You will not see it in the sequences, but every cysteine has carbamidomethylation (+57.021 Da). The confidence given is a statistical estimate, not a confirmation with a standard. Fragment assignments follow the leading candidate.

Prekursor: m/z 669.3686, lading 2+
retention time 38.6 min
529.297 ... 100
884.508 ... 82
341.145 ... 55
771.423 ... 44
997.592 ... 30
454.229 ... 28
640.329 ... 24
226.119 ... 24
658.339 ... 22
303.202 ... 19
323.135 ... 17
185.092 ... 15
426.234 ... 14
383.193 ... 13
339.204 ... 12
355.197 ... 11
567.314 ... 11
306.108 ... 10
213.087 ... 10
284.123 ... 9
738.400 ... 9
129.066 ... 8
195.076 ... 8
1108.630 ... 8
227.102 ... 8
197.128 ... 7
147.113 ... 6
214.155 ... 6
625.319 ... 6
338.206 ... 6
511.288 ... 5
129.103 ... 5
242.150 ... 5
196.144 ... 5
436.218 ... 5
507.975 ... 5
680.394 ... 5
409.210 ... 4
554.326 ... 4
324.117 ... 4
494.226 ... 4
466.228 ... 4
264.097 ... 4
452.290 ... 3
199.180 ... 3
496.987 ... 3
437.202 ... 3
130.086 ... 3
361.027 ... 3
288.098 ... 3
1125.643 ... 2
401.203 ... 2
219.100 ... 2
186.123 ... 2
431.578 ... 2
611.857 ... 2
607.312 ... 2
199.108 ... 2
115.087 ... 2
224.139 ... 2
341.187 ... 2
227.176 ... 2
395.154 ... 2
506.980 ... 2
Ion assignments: y(1) +K (147.113); y(3) +GV (303.202); y(5) +PE (529.297); y(6) +E (658.339); y(7) +L (771.423); y(8) +L (884.508); y(9) +I (997.592); y(10) +Q (1125.643); y(11)^2 +P (611.857); b(2) +DP (213.087); b(3) +Q (341.145); b(4) +I (454.229); b(5) +L (567.314); b(6) +L (680.394); y(1)-18 (129.103); y(1)-17 (130.086); y(5)-18 (511.288); y(6)-18 (640.329); y(10)-17 (1108.630); y(10)-18^2 (554.326); b(2)-18 (195.076); b(3)-18 (323.135); b(3)-17 (324.117); b(4)-18 (436.218); b(4)-17 (437.202); a(2) (185.092); a(4) (426.234); EP-28 internal (199.108); IL-28 internal (199.180); QI-28 internal (214.155); PQ internal (226.119); EP internal (227.102); IL internal (227.176); QI internal (242.150); PEG internal (284.123); PQI internal (339.204); PEGV internal (383.193); PQIL internal (452.290)
First choice: DPQILLEPEGVK
Estimated confidence: 0.99
Formula: C60H100N14O20
Monoisotopic mass: 1336.7238 Da
Mass error: -0.9 ppm
Bonds covered: 9 of 11
Protein: Fibroblast growth factor receptor substrate 2 (FRS2, Q8WU20)
Protein's organism: Homo sapiens
Observed mass: 1336.723 Da

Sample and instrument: The biological source of the sample is Homo sapiens. Proteolysis was carried out with trypsin. Fragmentation was done with HCD.